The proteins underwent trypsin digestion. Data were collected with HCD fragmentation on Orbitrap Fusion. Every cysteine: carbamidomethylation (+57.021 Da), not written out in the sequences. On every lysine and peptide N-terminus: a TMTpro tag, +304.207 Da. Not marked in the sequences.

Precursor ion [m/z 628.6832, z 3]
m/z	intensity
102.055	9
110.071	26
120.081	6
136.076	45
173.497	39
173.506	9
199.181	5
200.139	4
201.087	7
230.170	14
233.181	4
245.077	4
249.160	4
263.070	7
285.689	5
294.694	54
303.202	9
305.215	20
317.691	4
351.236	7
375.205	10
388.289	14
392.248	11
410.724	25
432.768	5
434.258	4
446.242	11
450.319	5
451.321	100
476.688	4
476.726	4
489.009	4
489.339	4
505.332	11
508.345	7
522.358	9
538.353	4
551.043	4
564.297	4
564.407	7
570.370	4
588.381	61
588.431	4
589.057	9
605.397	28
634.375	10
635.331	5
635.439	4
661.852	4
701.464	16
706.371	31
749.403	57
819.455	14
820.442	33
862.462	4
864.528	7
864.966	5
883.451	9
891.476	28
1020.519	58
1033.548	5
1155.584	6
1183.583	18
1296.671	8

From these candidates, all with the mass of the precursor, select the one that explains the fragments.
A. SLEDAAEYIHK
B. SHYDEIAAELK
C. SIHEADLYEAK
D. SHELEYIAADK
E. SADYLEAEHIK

Option A. A count of matched b and y ions gives 16 for A, 3 for B, 4 for C, 2 for D and 6 for E.

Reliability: very strong
Peak assignments: y1 451.321, y2 588.381, y2++ 294.694, y3 701.464, y3++ 351.236, y4 864.528, y4++ 432.768, b1 392.248, b2 505.332, b3 634.375, b4 749.403, b5 820.442, b6 891.476, b7 1020.519, b8 1183.583, b9 1296.671, y2-H2O 570.370, a8 1155.584, internal-AE 201.087, internal-ED 245.077, imm(E) 102.055, imm(H) 110.071, imm(Y) 136.076, cleaved tag 305.215